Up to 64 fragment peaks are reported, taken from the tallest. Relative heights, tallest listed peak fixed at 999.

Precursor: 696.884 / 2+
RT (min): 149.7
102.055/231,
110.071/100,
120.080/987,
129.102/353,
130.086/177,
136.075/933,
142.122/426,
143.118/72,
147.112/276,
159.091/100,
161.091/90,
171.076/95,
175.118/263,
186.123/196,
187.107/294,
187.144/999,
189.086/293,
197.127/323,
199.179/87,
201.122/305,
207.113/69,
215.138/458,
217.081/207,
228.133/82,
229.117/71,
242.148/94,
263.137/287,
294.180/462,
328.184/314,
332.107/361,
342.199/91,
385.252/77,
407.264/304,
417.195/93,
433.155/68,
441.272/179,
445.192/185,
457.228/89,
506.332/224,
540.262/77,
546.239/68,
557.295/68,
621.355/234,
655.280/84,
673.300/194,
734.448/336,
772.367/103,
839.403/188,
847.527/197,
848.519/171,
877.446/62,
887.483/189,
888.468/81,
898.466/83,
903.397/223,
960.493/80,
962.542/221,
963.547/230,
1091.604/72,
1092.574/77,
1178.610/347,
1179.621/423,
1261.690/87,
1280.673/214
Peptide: ITSEDILDVIFK
ID confidence: 0.99
Lower-ranked matches: none
Modified residues: none | Formula: C64H105N13O21 | Backbone bonds with an ion: 10 of 11 | Protein match: MnmE (MEDL_46574, A0A8S3TYR5) | Protein's organism: Mytilus edulis | Precursor neutral mass: 1391.753 Da
Labelled peaks:
102.055/231 (imm. E),
110.071/100 (?),
120.080/987 (imm. F),
129.102/353 (y1-H2O),
130.086/177 (y1-NH3),
136.075/933 (?),
142.122/426 (?),
143.118/72 (?),
147.112/276 (y1),
159.091/100 (?),
161.091/90 (int(TS-CO)),
171.076/95 (int(TS-H2O)),
175.118/263 (?),
186.123/196 (?),
187.107/294 (?),
187.144/999 (a2),
189.086/293 (int(TS)),
197.127/323 (b2-H2O),
199.179/87 (?),
201.122/305 (int(DI-CO)),
207.113/69 (?),
215.138/458 (b2),
217.081/207 (int(SE)),
228.133/82 (?),
229.117/71 (int(DI)),
242.148/94 (?),
263.137/287 (?),
294.180/462 (y2),
328.184/314 (int(LDV)),
332.107/361 (int(SED)),
342.199/91 (int(DIL)),
385.252/77 (?),
407.264/304 (y3),
417.195/93 (?),
433.155/68 (int(TSED)),
441.272/179 (int(ILDV)),
445.192/185 (int(SEDI)),
457.228/89 (int(DILD)),
506.332/224 (y4),
540.262/77 (?),
546.239/68 (b5),
557.295/68 (?),
621.355/234 (y5),
655.280/84 (?),
673.300/194 (?),
734.448/336 (y6),
772.367/103 (?),
839.403/188 (?),
847.527/197 (y7),
848.519/171 (?),
877.446/62 (?),
887.483/189 (?),
888.468/81 (?),
898.466/83 (?),
903.397/223 (?),
960.493/80 (?),
962.542/221 (y8),
963.547/230 (y8+i),
1091.604/72 (y9),
1092.574/77 (?),
1178.610/347 (?),
1179.621/423 (?),
1261.690/87 (?),
1280.673/214 (?)

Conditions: Source organism: Mytilus edulis. The sample: material: digestive gland mitochondria; extract: phosphoprotein enrichment; treatment: hypoxia-reoxygenation (10 min anoxia, 15 min reoxygenation). The protease used was trypsin. Spectra were acquired on Q Exactive.